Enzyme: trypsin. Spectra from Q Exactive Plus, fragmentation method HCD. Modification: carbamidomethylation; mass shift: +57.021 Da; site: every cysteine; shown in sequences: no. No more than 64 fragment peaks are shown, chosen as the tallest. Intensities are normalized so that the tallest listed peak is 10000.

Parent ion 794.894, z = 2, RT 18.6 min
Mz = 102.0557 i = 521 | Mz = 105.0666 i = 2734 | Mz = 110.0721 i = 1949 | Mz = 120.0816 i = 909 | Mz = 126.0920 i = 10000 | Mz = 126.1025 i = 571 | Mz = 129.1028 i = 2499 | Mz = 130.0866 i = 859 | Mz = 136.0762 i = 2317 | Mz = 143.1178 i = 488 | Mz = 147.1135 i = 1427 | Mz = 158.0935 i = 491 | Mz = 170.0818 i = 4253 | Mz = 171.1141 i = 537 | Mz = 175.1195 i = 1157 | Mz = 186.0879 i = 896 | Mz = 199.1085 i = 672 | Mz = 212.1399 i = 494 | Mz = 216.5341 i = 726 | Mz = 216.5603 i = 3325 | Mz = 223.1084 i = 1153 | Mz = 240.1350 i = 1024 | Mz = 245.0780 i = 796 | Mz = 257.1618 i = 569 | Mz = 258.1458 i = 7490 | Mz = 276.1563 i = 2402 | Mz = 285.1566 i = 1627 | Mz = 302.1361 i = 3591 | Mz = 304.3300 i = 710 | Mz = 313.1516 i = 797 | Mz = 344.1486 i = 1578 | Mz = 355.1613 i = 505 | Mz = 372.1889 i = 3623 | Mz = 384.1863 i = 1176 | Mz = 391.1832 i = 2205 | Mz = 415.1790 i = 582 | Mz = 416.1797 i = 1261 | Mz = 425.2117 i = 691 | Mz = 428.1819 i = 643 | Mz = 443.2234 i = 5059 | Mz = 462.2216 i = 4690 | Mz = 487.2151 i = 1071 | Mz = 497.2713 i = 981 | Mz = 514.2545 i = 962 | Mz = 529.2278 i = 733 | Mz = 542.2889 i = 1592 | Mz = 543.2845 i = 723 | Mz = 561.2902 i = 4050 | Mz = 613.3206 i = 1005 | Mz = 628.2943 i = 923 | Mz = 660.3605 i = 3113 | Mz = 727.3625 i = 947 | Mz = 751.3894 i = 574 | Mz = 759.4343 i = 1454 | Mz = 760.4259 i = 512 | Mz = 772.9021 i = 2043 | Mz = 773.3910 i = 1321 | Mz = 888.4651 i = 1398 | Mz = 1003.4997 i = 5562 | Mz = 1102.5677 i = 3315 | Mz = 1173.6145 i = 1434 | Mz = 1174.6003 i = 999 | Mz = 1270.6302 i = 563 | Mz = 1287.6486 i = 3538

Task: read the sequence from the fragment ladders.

Precursor m/z 794.894, charge 2+, neutral mass 1587.773 Da.

y series | from C-terminus | start H2O + H+ (19.018):
y1 147.1135: +128.0957 = K
y2 276.1563: +129.0428 = E
y3 391.1832: +115.0269 = D
y4 462.2216: +71.0384 = A
y5 561.2902: +99.0686 = V
y6 660.3605: +99.0703 = V
y7 759.4343: +99.0738 = V
y8 888.4651: +129.0308 = E
y9 1003.4997: +115.0346 = D
y10 1102.5677: +99.0680 = V
y11 1173.6145: +71.0468 = A
y12 1287.6486: +114.0341 = N
Subtracting the last y ion from MH+: 301.13 = a gap (residues unknown)

b series, read from the N-terminus, starting from a proton (1.007):
b ion 302.1361: +301.1288 = a gap (residues unknown)
b ion 416.1797: +114.0436 = N
b ion 487.2151: +71.0354 = A

Together the steps give [gap 301.1288]NAVDEVVVADEK, with each open stretch written as its mass.

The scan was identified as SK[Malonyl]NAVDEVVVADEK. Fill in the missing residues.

301.1288: SK[Malonyl], 301.127 by calculation
Total: 1587.763 Da calculated, 1587.773 Da from the precursor.

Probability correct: 0.90
Peaks accounted for: 258.15 y2-H2O, 1003.50 y9, 462.22 y4, 561.29 y5, 302.14 b2, 1287.65 y12, 1102.57 y10, 660.36 y6, 129.10 y1-H2O, 276.16 y2, 391.18 y3, 285.16 internal-NAV, 344.15 internal-VDE, 759.43 y7, 1173.61 y11, 147.11 y1, 888.47 y8, 416.18 b3, 487.22 b4, 1174.60 y11 M+1, 186.09 internal-NA, 130.09 y1-NH3, 245.08 internal-DE, 543.28 y5-H2O, 415.18 internal-AVDE, 1270.63 y12-NH3, 171.11 internal-AV, 102.06 imm(E), 760.43 y7 M+1, 158.09 internal-NA-CO, 143.12 internal-AV-CO